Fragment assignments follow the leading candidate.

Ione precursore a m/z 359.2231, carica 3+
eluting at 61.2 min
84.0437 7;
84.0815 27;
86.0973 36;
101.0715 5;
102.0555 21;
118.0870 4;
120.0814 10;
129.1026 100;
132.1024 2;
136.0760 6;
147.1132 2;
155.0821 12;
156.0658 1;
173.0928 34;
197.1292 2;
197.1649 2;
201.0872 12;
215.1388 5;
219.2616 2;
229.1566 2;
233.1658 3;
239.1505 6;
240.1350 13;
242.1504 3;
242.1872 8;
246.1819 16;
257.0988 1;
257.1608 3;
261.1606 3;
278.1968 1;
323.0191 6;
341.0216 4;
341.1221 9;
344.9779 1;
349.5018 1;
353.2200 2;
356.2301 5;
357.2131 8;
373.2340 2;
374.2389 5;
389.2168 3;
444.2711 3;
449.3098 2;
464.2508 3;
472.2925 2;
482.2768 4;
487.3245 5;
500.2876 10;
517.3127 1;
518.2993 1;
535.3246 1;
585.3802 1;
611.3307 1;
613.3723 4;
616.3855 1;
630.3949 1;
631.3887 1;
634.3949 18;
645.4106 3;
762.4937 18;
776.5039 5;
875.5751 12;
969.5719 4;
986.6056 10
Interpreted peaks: {"imm. E-18": 84.0437, "imm. K-17": 84.0815, "imm. L/I": 86.0973, "imm. Q": 101.0715, "imm. E": 102.0555, "y1": 118.0870, "imm. F": 120.0814, "a2": 173.0928, "b2": 201.0872, "y2-17": 229.1566, "y2": 246.1819, "precursor-18^3+": 353.2200, "y3-18": 356.2301, "y3-17": 357.2131, "y6-17^2+": 373.2340, "y3": 374.2389, "int. FLQ": 389.2168, "y4": 487.3245, "int. KFLQ": 517.3127, "int. ELKF": 518.2993, "y5": 634.3949, "y6": 762.4937, "y7": 875.5751, "y8-18": 986.6056}
Rank 1: AELKFLQKV [0.99]
Chemical formula: C51H86N12O13; Calculated mass: 1074.6437 Da; Precursor error: +3.5 ppm; Cleavages seen: 7 of 8; From protein: UPF0415 protein C7orf25 (C7orf25, Q9BPX7); Location: 44-52; Taxon: Homo sapiens; Residues whose order the peaks leave open: A1-E2

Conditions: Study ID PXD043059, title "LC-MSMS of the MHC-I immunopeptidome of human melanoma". The sample was taken from Homo sapiens. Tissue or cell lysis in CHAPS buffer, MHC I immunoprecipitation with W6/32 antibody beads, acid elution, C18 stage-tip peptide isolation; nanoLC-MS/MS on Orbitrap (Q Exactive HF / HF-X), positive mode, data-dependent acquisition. Digestion protocol: none (no protease).